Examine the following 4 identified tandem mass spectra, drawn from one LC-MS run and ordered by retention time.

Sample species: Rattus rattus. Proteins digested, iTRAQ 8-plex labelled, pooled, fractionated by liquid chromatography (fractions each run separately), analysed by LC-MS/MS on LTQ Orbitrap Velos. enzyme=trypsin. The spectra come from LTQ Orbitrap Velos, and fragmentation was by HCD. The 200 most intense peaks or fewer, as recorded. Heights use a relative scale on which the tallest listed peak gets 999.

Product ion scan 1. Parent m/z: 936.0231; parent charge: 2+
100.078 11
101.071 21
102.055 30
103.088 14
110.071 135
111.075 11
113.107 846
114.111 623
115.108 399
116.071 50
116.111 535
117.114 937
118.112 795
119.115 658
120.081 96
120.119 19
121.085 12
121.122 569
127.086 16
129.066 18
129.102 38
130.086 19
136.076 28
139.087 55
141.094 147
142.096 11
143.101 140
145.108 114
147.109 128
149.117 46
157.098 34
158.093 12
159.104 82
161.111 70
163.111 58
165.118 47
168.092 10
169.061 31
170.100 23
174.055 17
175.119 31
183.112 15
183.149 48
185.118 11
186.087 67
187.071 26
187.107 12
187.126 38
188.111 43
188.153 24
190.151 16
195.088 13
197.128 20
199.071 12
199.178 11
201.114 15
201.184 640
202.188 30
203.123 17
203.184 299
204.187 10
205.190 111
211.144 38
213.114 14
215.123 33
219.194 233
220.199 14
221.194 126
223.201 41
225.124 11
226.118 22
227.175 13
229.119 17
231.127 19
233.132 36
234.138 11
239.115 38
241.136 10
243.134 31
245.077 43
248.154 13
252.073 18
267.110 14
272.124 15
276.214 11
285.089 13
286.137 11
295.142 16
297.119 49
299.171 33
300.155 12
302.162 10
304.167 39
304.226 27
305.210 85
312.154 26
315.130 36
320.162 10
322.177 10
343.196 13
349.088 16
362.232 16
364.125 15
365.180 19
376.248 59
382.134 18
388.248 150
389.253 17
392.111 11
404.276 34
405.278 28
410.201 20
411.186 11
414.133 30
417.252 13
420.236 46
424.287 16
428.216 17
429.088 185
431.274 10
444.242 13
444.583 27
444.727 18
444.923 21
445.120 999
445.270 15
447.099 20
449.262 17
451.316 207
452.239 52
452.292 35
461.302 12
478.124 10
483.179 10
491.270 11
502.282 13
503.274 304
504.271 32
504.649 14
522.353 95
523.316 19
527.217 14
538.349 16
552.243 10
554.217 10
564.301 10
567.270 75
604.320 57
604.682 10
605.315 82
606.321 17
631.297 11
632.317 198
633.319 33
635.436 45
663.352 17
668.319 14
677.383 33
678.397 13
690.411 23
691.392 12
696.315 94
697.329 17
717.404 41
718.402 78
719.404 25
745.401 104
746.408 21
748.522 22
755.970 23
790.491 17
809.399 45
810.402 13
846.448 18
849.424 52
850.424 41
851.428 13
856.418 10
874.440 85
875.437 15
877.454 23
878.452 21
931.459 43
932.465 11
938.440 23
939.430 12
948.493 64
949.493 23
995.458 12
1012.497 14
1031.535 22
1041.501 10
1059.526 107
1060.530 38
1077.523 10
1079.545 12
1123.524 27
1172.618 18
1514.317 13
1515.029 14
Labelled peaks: y1 = 451.316, y2 = 522.353, y3 = 635.436, y4 = 748.522, b2 = 567.270, b3 = 696.315, b4 = 809.399, b5 = 938.440, b6 = 995.458, b7 = 1123.524, y7-NH3^2 = 523.316, b2-CH4SO = 503.274, b3-CH4SO = 632.317, b4-CH4SO = 745.401, b5-CH4SO = 874.440, b6-CH4SO = 931.459, b7-CH4SO = 1059.526, b8-CH4SO = 1172.618, a3 = 668.319, Imm-Q = 101.071, Imm-E = 102.055, cleaved tag = 305.210, reporter ion = 113.107, reporter ion = 114.111, reporter ion = 115.108, reporter ion = 116.111, reporter ion = 117.114, reporter ion = 118.112, reporter ion = 119.115, reporter ion = 120.119, reporter ion = 121.122, b2-CH4SO isotope = 504.271, b3-CH4SO isotope = 633.319, b3 isotope = 697.329, b4-CH4SO isotope = 746.408, b4 isotope = 810.402, b5-CH4SO isotope = 875.437, b6-CH4SO isotope = 932.465, b5 isotope = 939.430, b7-CH4SO isotope = 1060.530
Proposed peptide: [+304.2054]-M[+15.9949]DELEGQLLAK[+304.2054]
Chance of being right: 90%
Matched intensity: 51% | Bond coverage: 9 of 10

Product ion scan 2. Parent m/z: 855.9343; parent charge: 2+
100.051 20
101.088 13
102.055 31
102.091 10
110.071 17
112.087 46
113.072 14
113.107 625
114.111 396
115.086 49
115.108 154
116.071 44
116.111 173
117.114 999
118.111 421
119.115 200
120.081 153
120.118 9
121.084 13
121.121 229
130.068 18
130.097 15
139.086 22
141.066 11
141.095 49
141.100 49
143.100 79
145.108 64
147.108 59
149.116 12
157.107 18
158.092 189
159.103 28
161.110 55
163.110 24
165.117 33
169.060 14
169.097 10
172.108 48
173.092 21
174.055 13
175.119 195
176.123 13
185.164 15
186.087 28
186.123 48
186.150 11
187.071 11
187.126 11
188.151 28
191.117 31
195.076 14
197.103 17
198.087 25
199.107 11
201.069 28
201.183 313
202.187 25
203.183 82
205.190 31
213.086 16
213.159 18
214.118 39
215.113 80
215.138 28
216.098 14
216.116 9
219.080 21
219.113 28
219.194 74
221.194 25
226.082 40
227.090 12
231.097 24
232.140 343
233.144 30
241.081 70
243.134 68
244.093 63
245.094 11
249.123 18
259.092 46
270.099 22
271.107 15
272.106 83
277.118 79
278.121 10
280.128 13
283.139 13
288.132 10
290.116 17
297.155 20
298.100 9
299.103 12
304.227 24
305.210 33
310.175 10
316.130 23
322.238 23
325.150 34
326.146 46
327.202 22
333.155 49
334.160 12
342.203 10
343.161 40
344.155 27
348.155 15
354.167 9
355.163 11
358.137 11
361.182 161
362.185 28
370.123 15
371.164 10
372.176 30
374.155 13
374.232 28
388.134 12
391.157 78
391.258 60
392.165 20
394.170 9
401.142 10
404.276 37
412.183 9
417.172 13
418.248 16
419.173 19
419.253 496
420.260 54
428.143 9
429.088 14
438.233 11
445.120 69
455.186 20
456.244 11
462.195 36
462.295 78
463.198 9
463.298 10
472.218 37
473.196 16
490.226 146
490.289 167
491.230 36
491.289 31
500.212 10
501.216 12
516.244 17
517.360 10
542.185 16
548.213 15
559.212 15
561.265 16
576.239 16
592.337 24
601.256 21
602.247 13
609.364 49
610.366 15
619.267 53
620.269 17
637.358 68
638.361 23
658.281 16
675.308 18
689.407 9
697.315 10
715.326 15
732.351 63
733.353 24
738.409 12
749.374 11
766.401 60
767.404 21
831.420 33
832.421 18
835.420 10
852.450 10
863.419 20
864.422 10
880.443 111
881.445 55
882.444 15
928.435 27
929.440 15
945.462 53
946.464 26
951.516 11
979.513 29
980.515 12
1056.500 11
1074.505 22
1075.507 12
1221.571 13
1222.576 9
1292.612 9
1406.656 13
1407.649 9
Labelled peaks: y1 = 175.119, y2 = 232.140, y3 = 361.182, y4 = 490.226, y5 = 619.267, y6 = 732.351, y7 = 831.420, y8 = 945.462, y9 = 1074.505, y10 = 1221.571, y11 = 1292.612, b1 = 419.253, b2 = 490.289, b3 = 637.358, b4 = 766.401, b5 = 880.443, b6 = 979.513, y1-H2O = 157.107, y1-NH3 = 158.092, y2-NH3 = 215.113, y3-NH3 = 344.155, y4-H2O = 472.218, y4-NH3 = 473.196, y5-H2O = 601.256, y5-NH3 = 602.247, y6-NH3 = 715.326, y8-NH3 = 928.435, y9-H2O = 1056.500, b4-NH3 = 749.374, b5-NH3 = 863.419, a1 = 391.258, a2 = 462.295, a3 = 609.364, a4 = 738.409, a5 = 852.450, a6 = 951.516, int(EG-H2O) = 169.060, int(VL-CO) = 185.164, int(NV-CO) = 186.123, int(EG) = 187.071, int(AF-CO) = 191.117, int(VL) = 213.159, int(NV) = 214.118, int(LE-CO) = 215.138, int(EN-CO) = 216.098, int(AF) = 219.113, int(EN-H2O) = 226.082, int(EE-CO) = 231.097, int(EE-H2O) = 241.081, int(LE) = 243.134, int(EN) = 244.093, int(FE-CO) = 249.123, int(EE) = 259.092, int(FE) = 277.118, int(ENV-H2O) = 325.150, int(NVL) = 327.202, int(VLE) = 342.203, int(ENV) = 343.161, int(AFE) = 348.155, int(LEE-H2O) = 354.167, int(EEE-H2O) = 370.123, int(LEE) = 372.176, int(EEE) = 388.134, int(FEN) = 391.157, int(ENVL) = 456.244, int(AFEN) = 462.195, int(LEEE) = 501.216, Imm-E = 102.055, Imm-R-NH3 = 112.087, cleaved tag = 305.210, reporter ion = 113.107, reporter ion = 114.111, reporter ion = 115.108, reporter ion = 116.111, reporter ion = 117.114, reporter ion = 118.111, reporter ion = 119.115, reporter ion = 120.118, reporter ion = 121.121, y1 isotope = 176.123, int(NV-CO) isotope = 187.126, y2-NH3 isotope = 216.116, y2 isotope = 233.144, int(EN) isotope = 245.094, int(FE) isotope = 278.121, y3 isotope = 362.185, int(FEN) isotope = 392.165, b1 isotope = 420.260, int(AFEN) isotope = 463.198, a2 isotope = 463.298, y4 isotope = 491.230, b2 isotope = 491.289, a3 isotope = 610.366, y5 isotope = 620.269, b3 isotope = 638.361, y6 isotope = 733.353, b4 isotope = 767.404, y7 isotope = 832.421, b5-NH3 isotope = 864.422, b5 isotope = 881.445, b5 2nd isotope = 882.444, y8-NH3 isotope = 929.440, y8 isotope = 946.464, b6 isotope = 980.515, y9 isotope = 1075.507, y10 isotope = 1222.576
Proposed peptide: [+304.2054]-NAFENVLEEEGR
Chance of being right: 99%
Matched intensity: 74% | Bond coverage: 11 of 11

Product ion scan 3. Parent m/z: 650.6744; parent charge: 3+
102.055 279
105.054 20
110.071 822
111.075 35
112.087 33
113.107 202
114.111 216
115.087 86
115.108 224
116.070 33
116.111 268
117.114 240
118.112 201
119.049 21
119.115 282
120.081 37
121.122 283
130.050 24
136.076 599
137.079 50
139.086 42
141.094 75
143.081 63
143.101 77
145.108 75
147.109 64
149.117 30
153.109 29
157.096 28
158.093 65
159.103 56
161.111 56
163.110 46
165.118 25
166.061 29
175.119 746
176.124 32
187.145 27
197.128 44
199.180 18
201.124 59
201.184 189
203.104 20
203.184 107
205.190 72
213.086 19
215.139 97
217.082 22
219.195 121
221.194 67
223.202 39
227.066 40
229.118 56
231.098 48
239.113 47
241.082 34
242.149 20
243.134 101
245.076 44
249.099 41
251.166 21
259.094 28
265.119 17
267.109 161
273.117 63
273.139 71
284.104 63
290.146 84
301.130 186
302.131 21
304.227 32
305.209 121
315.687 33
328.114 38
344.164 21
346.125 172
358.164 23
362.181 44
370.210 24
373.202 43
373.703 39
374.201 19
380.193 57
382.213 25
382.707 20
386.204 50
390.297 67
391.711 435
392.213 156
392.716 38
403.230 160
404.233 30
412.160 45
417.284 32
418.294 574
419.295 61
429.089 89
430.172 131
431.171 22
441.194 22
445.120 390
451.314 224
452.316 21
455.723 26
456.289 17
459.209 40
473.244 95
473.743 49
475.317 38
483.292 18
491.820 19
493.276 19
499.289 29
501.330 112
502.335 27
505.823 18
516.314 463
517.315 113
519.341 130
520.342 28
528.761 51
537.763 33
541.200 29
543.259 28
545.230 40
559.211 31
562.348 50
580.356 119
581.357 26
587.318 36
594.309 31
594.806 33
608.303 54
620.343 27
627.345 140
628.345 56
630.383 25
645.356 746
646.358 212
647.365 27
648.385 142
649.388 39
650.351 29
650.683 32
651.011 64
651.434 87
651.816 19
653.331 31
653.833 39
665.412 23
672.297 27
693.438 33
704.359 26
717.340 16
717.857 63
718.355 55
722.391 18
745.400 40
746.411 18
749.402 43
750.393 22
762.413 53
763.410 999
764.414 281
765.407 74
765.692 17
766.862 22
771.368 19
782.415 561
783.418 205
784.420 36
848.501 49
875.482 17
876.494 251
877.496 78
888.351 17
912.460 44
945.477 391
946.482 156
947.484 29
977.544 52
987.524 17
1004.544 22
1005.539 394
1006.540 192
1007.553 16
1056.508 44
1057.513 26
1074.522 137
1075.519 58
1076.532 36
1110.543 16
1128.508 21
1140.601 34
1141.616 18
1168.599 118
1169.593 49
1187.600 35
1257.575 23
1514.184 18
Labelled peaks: y1 = 175.119, y2 = 290.146, y3 = 403.230, y4 = 516.314, y5 = 645.356, y6 = 782.415, y6^2 = 391.711, y7 = 945.477, y7^2 = 473.244, y8 = 1074.522, y8^2 = 537.763, y9 = 1187.600, y9^2 = 594.309, y12^2 = 766.862, b1 = 418.294, b2 = 519.341, b3 = 648.385, b4 = 763.410, b5 = 876.494, b6 = 1005.539, b7 = 1168.599, b8^2 = 653.331, b9^2 = 717.857, y1-NH3 = 158.093, y2-NH3 = 273.117, y3-NH3 = 386.204, y4-NH3 = 499.289, y5-H2O = 627.345, y6-H2O^2 = 382.707, y8-H2O = 1056.508, y8-H2O^2 = 528.761, b2-H2O = 501.330, b3-H2O = 630.383, b4-H2O = 745.400, b6-H2O = 987.524, a1 = 390.297, a5 = 848.501, a6 = 977.544, a7 = 1140.601, precursor^3 = 650.683, int(DL-CO) = 201.124, int(TE-CO) = 203.104, int(TE-H2O) = 213.086, int(LE-CO) = 215.139, int(ED-CO) = 217.082, int(ED-H2O) = 227.066, int(DL) = 229.118, int(TE) = 231.098, int(HE-CO) = 239.113, int(LE) = 243.134, int(ED) = 245.076, int(HE-H2O) = 249.099, int(HE) = 267.109, int(YH-CO) = 273.139, int(YH) = 301.130, int(TED-H2O) = 328.114, int(TED) = 346.125, int(EDL) = 358.164, int(HEL-H2O) = 362.181, int(HEL) = 380.193, int(EYH-H2O) = 412.160, int(EYH) = 430.172, int(TEDL) = 459.209, int(HELL) = 493.276, int(LEYH) = 543.259, int(EYHE) = 559.211, Imm-E = 102.055, Imm-H = 110.071, Imm-R-NH3 = 112.087, Imm-Y = 136.076, cleaved tag = 305.209, reporter ion = 113.107, reporter ion = 114.111, reporter ion = 115.108, reporter ion = 116.111, reporter ion = 117.114, reporter ion = 118.112, reporter ion = 119.115, reporter ion = 121.122, Imm-H isotope = 111.075, Imm-Y isotope = 137.079, y1 isotope = 176.124, int(YH) isotope = 302.131, y6^2 isotope = 392.213, y6^2 2nd isotope = 392.716, y3 isotope = 404.233, b1 isotope = 419.295, int(EYH) isotope = 431.171, y7^2 isotope = 473.743, b2-H2O isotope = 502.335, y4 isotope = 517.315, b2 isotope = 520.342, y9^2 isotope = 594.806, y5-H2O isotope = 628.345, y5 isotope = 646.358, y5 2nd isotope = 647.365, b3 isotope = 649.388, precursor^3 isotope = 651.011, b8^2 isotope = 653.833, b9^2 isotope = 718.355, b4-H2O isotope = 746.411, b4 isotope = 764.414, b4 2nd isotope = 765.407, y6 isotope = 783.418, y6 2nd isotope = 784.420, b5 isotope = 877.496, y7 isotope = 946.482, y7 2nd isotope = 947.484, b6 isotope = 1006.540, b6 2nd isotope = 1007.553, y8-H2O isotope = 1057.513, y8 isotope = 1075.519, y8 2nd isotope = 1076.532, a7 isotope = 1141.616, b7 isotope = 1169.593
Proposed peptide: [+304.2054]-LTEDLEYHELLDR
Chance of being right: 99%
Matched intensity: 80% | Bond coverage: 12 of 12

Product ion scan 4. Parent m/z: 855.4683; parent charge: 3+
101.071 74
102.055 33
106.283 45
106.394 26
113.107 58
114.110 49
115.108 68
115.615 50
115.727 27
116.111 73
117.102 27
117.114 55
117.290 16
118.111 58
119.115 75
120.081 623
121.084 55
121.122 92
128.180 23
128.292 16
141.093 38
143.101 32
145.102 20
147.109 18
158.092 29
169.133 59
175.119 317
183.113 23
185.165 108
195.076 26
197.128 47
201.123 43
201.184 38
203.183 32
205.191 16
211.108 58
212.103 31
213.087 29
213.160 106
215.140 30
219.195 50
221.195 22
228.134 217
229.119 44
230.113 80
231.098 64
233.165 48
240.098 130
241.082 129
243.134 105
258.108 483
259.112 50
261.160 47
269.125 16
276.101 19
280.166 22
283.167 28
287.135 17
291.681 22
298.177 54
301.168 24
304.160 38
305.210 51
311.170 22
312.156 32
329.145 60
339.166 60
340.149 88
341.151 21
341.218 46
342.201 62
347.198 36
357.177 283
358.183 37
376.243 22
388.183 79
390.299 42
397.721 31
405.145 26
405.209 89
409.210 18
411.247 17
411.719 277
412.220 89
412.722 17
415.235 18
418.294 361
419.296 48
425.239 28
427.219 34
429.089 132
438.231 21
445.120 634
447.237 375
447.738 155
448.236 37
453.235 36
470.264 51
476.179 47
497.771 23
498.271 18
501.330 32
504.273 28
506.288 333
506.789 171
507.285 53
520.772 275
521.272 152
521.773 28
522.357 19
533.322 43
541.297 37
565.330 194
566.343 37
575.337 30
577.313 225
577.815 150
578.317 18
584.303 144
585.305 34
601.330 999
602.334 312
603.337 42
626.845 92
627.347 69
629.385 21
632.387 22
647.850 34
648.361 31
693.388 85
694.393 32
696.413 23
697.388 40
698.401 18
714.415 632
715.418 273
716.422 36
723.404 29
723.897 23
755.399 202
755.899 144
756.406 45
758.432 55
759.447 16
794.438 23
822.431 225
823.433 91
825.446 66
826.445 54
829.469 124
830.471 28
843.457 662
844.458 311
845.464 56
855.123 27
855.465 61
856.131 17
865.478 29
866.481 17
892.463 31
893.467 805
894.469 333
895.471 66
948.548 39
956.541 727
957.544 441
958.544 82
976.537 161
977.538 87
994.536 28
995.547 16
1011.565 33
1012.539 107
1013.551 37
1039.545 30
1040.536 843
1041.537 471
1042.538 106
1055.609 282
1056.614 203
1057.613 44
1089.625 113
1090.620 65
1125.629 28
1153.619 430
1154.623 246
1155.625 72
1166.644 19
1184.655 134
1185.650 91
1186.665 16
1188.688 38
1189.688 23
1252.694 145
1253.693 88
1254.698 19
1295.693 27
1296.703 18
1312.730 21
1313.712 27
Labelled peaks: y1 = 175.119, y2 = 304.160, y3 = 405.209, y4 = 504.273, y5 = 601.330, y5^2 = 301.168, y6 = 714.415, y7 = 843.457, y8 = 956.541, y9 = 1055.609, y10 = 1184.655, b1 = 418.294, b2 = 565.330, b3 = 693.388, b4 = 822.431, b5 = 893.467, b6 = 1040.536, b7 = 1153.619, b8 = 1252.694, y1-NH3 = 158.092, y2-NH3 = 287.135, y3-NH3 = 388.183, y5-NH3 = 584.303, y6-NH3 = 697.388, y7-H2O = 825.446, y8-NH3^2 = 470.264, y10-H2O = 1166.644, y11-NH3 = 1295.693, y11-H2O^2 = 647.850, b2-CH4SO = 501.330, b3-CH4SO = 629.385, b4-CH4SO = 758.432, b5-CH4SO = 829.469, b6-CH4SO = 976.537, b7-CH4SO = 1089.625, b8-CH4SO = 1188.688, a1 = 390.299, a4 = 794.438, a5 = 865.478, a6 = 1012.539, a7 = 1125.629, precursor^3 = 855.465, int(PV-CO) = 169.133, int(VT-H2O) = 183.113, int(LV-CO) = 185.165, int(PV) = 197.128, int(VT) = 201.123, int(EV-H2O) = 211.108, int(TE-H2O) = 213.087, int(LV) = 213.160, int(IE-CO) = 215.140, int(VQ) = 228.134, int(EV) = 229.119, int(QE-CO) = 230.113, int(TE) = 231.098, int(FL-CO) = 233.165, int(QE-H2O) = 240.098, int(IE) = 243.134, int(QE) = 258.108, int(FL) = 261.160, int(M[+15.9949]Q) = 276.101, int(PVT-H2O) = 280.166, int(PVT) = 298.177, int(QEA) = 329.145, int(VQE-H2O) = 339.166, int(LVQ) = 341.218, int(EVI) = 342.201, int(VQE) = 357.177, int(M[+15.9949]QE) = 405.145, int(PVTE) = 427.219, int(M[+15.9949]QEA) = 476.179, Imm-Q = 101.071, Imm-E = 102.055, cleaved tag = 305.210, reporter ion = 113.107, reporter ion = 114.110, reporter ion = 115.108, reporter ion = 116.111, reporter ion = 117.102, reporter ion = 117.114, reporter ion = 118.111, reporter ion = 119.115, reporter ion = 121.122, int(QE) isotope = 259.112, int(VQE) isotope = 358.183, b1 isotope = 419.296, b2 isotope = 566.343, y5-NH3 isotope = 585.305, y5 isotope = 602.334, y5 2nd isotope = 603.337, y11-H2O^2 isotope = 648.361, b3 isotope = 694.393, y6-NH3 isotope = 698.401, y6 isotope = 715.418, y6 2nd isotope = 716.422, b4-CH4SO isotope = 759.447, b4 isotope = 823.433, y7-H2O isotope = 826.445, b5-CH4SO isotope = 830.471, y7 isotope = 844.458, y7 2nd isotope = 845.464, a5 isotope = 866.481, b5 isotope = 894.469, b5 2nd isotope = 895.471, y8 isotope = 957.544, y8 2nd isotope = 958.544, b6-CH4SO isotope = 977.538, a6 isotope = 1013.551, b6 isotope = 1041.537, b6 2nd isotope = 1042.538, y9 isotope = 1056.614, y9 2nd isotope = 1057.613, b7-CH4SO isotope = 1090.620, b7 isotope = 1154.623, b7 2nd isotope = 1155.625, y10 isotope = 1185.650, y10 2nd isotope = 1186.665, b8-CH4SO isotope = 1189.688, b8 isotope = 1253.693, b8 2nd isotope = 1254.698, y11-NH3 isotope = 1296.703
Proposed peptide: [+304.2054]-IM[+15.9949]QEAFLVQEVIELPVTER
Chance of being right: 99%
Matched intensity: 72% | Bond coverage: 18 of 18